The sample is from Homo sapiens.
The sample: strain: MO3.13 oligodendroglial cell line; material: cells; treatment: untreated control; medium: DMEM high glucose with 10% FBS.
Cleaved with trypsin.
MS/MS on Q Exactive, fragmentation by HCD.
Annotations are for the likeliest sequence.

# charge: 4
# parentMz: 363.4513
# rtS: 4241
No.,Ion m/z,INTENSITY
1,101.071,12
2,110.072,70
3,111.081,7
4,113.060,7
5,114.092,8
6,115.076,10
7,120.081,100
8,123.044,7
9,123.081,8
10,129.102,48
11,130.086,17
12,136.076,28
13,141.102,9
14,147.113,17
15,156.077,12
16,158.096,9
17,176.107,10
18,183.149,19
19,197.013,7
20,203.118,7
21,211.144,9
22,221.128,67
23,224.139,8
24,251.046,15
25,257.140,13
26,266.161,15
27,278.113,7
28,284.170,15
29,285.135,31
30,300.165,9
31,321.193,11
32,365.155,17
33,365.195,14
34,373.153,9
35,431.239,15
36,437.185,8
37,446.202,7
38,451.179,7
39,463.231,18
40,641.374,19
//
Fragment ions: y1 at 147.113 | y2 at 284.170 | y3 at 431.239 | y5 at 641.374 | y5++ at 321.193 | b4 at 463.231 | y1-H2O at 129.102 | y1-NH3 at 130.086 | y2-H2O at 266.161 | b4-NH3 at 446.202 | int PI-CO at 183.149 | int PI at 211.144 | int FH-CO at 257.140 | int NY at 278.113 | int FH at 285.135 | immonium H at 110.072 | immonium F at 120.081 | immonium Y at 136.076
Sequence: KNYGVTFPIFHK (90%)
PTMs: none
Chemical formula: C71H103N17O16
Explained intensity: 63%
Taxon: Homo sapiens
Precursor neutral mass: 1449.776 Da
Residues the ladder does not order: K1-G4, V5-F7, P8-I9